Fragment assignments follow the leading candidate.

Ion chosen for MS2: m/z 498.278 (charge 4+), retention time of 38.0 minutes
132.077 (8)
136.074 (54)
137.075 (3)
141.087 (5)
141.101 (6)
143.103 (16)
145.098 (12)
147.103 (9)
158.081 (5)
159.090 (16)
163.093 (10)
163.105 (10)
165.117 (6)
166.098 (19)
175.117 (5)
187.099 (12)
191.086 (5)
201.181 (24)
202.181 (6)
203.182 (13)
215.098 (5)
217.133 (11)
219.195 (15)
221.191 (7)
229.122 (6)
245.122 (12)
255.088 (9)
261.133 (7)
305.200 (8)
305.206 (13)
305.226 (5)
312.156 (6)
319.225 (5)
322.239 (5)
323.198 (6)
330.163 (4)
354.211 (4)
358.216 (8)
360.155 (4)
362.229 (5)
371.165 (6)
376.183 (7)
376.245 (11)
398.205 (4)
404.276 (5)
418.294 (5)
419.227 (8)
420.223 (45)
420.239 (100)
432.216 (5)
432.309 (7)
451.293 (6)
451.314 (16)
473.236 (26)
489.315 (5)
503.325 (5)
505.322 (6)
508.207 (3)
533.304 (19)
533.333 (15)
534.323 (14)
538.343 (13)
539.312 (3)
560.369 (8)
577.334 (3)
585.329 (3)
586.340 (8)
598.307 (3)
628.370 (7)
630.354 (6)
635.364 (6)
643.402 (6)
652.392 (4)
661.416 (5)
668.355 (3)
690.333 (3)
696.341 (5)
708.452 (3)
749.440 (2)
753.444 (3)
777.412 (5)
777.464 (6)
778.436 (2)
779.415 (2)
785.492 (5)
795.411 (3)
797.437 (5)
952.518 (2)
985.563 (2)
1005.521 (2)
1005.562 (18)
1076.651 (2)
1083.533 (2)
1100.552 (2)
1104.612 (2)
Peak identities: 451.314: y1; 538.343: y2; 652.392: y3; 985.563: y6; 420.239: b1; 533.333: b2; 1005.562: b6; 1104.612: b7; 635.364: y3-17; 797.437: y4-18; 505.322: a2; 376.183: internal FLD; 473.236: internal PFLD; 136.074: imm Y
Putative peptide: [+304.2054]-DIPFLDVAYNSK[+304.2054] (confident, 99%)
Modifications: an iTRAQ 8-plex tag on the N-terminus and an iTRAQ 8-plex tag on K12
Explained intensity: 32%
Bonds covered: 7 of 11
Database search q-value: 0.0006
Protein: DNA-binding protein (TEU_07635, A0A097QUQ5)
Measured neutral mass: 1989.083 Da
Order taken from the database: P3-D6, A8-Y9

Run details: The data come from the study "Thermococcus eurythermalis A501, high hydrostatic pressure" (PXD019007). organism=Thermococcus eurythermalis. Digested with trypsin. Instrument for these spectra: TripleTOF 5600.